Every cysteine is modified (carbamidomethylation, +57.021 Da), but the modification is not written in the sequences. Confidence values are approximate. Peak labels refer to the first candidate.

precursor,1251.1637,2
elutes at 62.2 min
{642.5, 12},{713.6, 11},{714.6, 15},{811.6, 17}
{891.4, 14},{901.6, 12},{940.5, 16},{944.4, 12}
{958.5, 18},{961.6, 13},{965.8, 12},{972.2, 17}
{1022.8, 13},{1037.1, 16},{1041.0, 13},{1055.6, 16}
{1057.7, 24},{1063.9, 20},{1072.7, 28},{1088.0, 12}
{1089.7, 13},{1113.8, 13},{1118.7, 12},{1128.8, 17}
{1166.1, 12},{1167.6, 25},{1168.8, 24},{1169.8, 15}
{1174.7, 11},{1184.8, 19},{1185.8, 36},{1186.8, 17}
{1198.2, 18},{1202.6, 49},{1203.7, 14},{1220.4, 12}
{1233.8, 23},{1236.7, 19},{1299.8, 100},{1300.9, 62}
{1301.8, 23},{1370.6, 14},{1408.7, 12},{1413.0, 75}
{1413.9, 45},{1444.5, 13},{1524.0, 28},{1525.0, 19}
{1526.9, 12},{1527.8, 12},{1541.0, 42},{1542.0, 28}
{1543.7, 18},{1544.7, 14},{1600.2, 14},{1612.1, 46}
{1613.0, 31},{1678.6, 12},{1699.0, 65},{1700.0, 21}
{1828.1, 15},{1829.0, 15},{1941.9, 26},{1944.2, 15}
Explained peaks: 811.6 [y7-H2O]; 940.5 [y8-H2O]; 944.4 [b9-NH3]; 958.5 [y8]; 961.6 [b9]; 1057.7 [y9]; 1063.9 [y19^2]; 1072.7 [b10-NH3]; 1089.7 [b10]; 1185.8 [y10]; 1186.8 [y10+i]; 1202.6 [b11]; 1203.7 [b11+i]; 1299.8 [y11]; 1300.9 [y11+i]; 1413.0 [y12]; 1413.9 [y12+i]; 1526.9 [b14-NH3]; 1527.8 [b14-NH3+i]; 1541.0 [y13]; 1542.0 [y13+i]; 1612.1 [y14]; 1613.0 [y14+i]; 1699.0 [y15]; 1700.0 [y15+i]; 1828.1 [y16]; 1829.0 [y16+i]; 1941.9 [y17]
Best candidate: LFDIANESAQLNQVEEELIVVK
Reliability: 0.99
Chemical formula: C111H181N27O38
Organism: Bacillus subtilis
Observed mass: 2500.313 Da
Termini: one end was not made by the enzyme
Residues the ladder does not order: L1-D3, I4-A5, E15-K22

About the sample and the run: The biological material was derived from Bacillus subtilis subsp. subtilis str. 168. Sample conditions: strain: 168 trp+; material: cells (intracellular proteins); extract: Lys-C digest; method: LTQ Orbitrap Elite, CID. Fragmentation type: CID. Low-resolution MS/MS; allow 0.5 m/z on fragment masses.